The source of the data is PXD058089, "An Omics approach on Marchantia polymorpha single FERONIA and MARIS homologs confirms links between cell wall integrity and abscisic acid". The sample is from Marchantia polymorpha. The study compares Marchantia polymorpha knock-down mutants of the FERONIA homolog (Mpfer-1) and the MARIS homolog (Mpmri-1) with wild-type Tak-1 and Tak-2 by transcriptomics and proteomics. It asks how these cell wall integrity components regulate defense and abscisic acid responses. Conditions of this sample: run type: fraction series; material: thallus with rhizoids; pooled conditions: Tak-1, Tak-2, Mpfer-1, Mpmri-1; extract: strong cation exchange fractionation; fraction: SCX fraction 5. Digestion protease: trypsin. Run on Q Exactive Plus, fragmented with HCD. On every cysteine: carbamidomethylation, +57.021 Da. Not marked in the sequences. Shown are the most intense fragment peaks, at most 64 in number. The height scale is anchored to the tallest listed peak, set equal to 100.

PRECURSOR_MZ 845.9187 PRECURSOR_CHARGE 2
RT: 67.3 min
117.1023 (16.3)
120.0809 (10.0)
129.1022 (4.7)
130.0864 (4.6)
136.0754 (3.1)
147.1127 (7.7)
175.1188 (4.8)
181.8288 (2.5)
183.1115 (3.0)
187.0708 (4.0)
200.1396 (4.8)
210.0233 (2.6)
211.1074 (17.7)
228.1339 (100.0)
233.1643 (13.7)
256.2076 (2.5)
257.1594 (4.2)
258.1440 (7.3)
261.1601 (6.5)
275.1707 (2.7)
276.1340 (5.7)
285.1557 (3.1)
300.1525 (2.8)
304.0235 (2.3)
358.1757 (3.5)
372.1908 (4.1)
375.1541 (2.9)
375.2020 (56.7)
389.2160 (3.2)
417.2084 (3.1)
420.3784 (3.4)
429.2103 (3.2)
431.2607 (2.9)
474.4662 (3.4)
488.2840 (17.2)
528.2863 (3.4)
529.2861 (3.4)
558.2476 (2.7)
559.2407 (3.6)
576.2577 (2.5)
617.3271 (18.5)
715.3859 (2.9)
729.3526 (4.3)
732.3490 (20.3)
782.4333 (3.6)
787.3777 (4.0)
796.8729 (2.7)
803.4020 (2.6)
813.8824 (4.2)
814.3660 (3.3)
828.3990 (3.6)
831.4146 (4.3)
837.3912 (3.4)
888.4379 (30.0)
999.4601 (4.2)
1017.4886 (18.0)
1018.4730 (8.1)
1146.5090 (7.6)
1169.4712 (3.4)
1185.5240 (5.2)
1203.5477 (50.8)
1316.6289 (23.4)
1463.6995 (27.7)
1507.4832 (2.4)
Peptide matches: {"VQFLGEEGVDEGGVQK": "confident"}
Chemical formula: C73H115N19O27
Monoisotopic mass: 1689.8210 Da
Matched intensity: 82%
Bonds covered: 13 of 15
From protein: HECT-type E3 ubiquitin transferase (AXG93_4022s1170, A0A176W0W9)
Measured neutral mass: 1689.823 Da
Residues the ladder does not order: V1-Q2, G13-V14
Peak identities:
120.0809,immonium F
129.1022,y1-H2O
130.0864,y1-NH3
147.1127,y1
187.0708,int(GE)
200.1396,a2
211.1074,b2-NH3
228.1339,b2
233.1643,int(FL-CO)
257.1594,y2-H2O
258.1440,y2-NH3
261.1601,int(FL)
275.1707,y2
276.1340,int(QF)
285.1557,int(GVQ)
300.1525,int(LGE)
358.1757,b3-NH3
375.2020,b3
389.2160,int(QFL)
431.2607,y4
488.2840,b4
528.2863,b5-NH3
617.3271,y6
732.3490,y7
787.3777,y15-H2O++
803.4020,b7
831.4146,y8
837.3912,p-NH3++
888.4379,y9
999.4601,y10-H2O
1017.4886,y10
1146.5090,y11
1185.5240,b11-H2O
1203.5477,b11
1316.6289,y13
1463.6995,y14